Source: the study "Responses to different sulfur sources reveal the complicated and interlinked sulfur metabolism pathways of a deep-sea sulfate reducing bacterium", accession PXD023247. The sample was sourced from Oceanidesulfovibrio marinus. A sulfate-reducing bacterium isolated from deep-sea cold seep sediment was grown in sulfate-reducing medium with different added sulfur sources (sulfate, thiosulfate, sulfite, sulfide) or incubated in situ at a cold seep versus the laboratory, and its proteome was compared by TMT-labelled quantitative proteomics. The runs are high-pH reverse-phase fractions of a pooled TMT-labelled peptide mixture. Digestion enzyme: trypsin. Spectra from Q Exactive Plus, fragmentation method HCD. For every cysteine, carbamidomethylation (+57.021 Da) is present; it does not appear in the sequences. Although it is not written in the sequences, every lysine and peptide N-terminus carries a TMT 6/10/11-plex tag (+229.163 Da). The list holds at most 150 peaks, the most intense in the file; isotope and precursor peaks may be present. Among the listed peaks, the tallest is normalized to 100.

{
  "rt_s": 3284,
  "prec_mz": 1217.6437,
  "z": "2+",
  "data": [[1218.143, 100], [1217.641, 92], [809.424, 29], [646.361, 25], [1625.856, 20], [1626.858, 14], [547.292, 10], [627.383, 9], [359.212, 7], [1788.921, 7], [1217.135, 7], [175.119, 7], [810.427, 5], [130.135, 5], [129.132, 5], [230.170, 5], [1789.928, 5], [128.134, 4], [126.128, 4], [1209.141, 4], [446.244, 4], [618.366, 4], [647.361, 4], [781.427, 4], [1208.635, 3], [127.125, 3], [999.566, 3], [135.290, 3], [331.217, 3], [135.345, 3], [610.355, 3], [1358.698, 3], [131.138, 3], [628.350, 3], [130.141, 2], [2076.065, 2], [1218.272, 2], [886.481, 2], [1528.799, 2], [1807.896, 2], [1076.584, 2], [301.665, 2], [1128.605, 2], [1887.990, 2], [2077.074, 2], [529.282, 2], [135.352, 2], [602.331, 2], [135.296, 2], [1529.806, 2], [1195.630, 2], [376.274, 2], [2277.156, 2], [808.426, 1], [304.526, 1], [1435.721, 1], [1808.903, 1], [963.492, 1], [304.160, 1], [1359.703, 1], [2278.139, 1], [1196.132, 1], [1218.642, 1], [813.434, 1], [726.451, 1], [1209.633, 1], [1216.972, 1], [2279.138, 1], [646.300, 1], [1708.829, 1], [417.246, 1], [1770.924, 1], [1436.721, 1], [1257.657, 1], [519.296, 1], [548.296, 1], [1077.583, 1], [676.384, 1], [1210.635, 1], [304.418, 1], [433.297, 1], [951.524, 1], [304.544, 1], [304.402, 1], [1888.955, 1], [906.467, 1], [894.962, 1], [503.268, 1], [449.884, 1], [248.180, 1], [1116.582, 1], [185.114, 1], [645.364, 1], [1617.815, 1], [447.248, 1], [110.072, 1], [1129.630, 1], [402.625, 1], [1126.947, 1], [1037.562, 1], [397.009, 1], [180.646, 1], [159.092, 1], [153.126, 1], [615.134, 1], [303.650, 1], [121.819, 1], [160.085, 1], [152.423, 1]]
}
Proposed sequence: ESTVYPGLTEEICVPLLER (confidence 0.99)
Modifications: only the fixed ones | Monoisotopic mass: 2433.2664 Da | Precursor error: +2.6 ppm | Share of listed intensity explained: 88% | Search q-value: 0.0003 | Source protein: Nucleotide sugar dehydrogenase (DQK91_13895, A0A6P1ZHS2) | Protein positions: 124-142 | Residues whose order the peaks leave open: P15-L16
Fragment assignments: 126.128 reporter, 127.125 reporter, 128.134 reporter, 129.132 reporter, 130.135 reporter, 130.141 reporter, 131.138 reporter, 175.119 y1, 230.170 whole tag, 304.160 y2, 331.217 a1, 359.212 b1, 417.246 y3, 446.244 b2, 447.248 b2 13C, 519.296 a3, 529.282 b3-H2O, 547.292 b3, 548.296 b3 13C, 610.355 y5-NH3, 618.366 a4, 627.383 y5, 628.350 b4-H2O, 646.361 b4, 647.361 b4 13C, 726.451 y6, 781.427 a5, 809.424 b5, 810.427 b5 13C, 813.434 y14 2+, 886.481 y7, 894.962 y15 2+, 963.492 b7, 999.566 y8, 1076.584 b8, 1077.583 b8 13C, 1128.605 y9, 1208.635 prec-H2O 2+, 1209.141 prec-H2O 2+ 13C, 1209.633 prec-H2O 2+ 13C2, 1217.641 prec 2+, 1218.143 prec 2+ 13C, 1218.642 prec 2+ 13C2, 1257.657 y10, 1358.698 y11, 1359.703 y11 13C, 1435.721 b11, 1436.721 b11 13C, 1528.799 y13, 1529.806 y13 13C, 1625.856 y14, 1626.858 y14 13C, 1708.829 b13, 1770.924 y15-H2O, 1788.921 y15, 1789.928 y15 13C, 1807.896 b14, 1808.903 b14 13C, 1887.990 y16, 2076.065 y18, 2077.074 y18 13C